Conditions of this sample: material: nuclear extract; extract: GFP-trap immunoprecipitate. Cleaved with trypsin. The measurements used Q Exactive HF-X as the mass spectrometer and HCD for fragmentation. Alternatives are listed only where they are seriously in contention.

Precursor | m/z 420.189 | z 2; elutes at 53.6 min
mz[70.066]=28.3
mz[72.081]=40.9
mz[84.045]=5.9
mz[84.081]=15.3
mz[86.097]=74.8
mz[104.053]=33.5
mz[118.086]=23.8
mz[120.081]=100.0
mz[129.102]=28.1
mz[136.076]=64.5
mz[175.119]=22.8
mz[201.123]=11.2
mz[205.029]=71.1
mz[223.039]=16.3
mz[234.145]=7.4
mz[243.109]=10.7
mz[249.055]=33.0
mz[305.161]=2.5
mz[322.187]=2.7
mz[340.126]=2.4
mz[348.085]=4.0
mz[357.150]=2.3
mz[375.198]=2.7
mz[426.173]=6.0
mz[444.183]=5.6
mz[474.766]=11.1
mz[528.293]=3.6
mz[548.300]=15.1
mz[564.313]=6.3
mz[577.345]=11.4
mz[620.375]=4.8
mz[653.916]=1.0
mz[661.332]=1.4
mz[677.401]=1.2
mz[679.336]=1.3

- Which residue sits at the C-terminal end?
  V, valine.

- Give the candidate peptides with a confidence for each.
  NQNSFMV
ID confidence: good

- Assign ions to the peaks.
  120.081  Imm-F
72.081  Imm-V
104.053  Imm-M
118.086  y1
243.109  b2
426.173  b4-H2O
84.045  Imm-Q-NH3
444.183  b4
340.126  b3-NH3
357.150  b3

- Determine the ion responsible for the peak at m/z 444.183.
  At m/z 444.183: b4, corresponding to the first 4 residues (NQNS), charge 1+.